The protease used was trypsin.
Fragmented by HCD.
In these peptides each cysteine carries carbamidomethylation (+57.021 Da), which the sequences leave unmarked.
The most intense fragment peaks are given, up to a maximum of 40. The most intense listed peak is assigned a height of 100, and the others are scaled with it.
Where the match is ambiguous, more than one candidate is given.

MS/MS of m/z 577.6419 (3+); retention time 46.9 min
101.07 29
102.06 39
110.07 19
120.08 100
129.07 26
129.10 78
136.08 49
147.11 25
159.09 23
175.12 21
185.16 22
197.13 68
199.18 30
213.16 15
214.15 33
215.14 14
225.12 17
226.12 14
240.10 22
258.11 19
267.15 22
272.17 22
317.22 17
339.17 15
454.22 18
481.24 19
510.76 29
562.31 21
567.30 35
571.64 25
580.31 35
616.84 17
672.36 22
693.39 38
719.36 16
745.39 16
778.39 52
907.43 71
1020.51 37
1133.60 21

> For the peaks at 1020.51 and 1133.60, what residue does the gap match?
The spacing of 113.09 matches leucine or isoleucine (L/I), whose residue mass is 113.08.

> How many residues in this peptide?
14 amino acid residues.

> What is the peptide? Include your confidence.
QIEQVLIESEQMRK [0.99]

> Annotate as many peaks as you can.
ion	m/z
a1	101.07
E immonium	102.06
y1-H2O	129.10
y1	147.11
int. VL-CO	185.16
int. VL	213.16
a2	214.15
b2-NH3	225.12
int. EQ-H2O	240.10
int. EQ	258.11
y7++	454.22
b4-H2O	481.24
y8++	510.76
y4	562.31
y9++	567.30
precursor-H2O+++	571.64
b5-H2O	580.31
y10++	616.84
y11-NH3++	672.36
b6-H2O	693.39
y12++	745.39
y6	778.39
y7	907.43
y8	1020.51
y9	1133.60

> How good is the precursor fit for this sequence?
Using the theoretical m/z of 577.6417, one obtains an error of +0.3 ppm.

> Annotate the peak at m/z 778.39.
The signal at m/z 778.39 corresponds to y6, namely the last 6 residues (SEQMRK), charge 1+.

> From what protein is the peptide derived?
Dynein axonemal heavy chain 8 (DNAH8, Q96JB1), residues 152 to 165.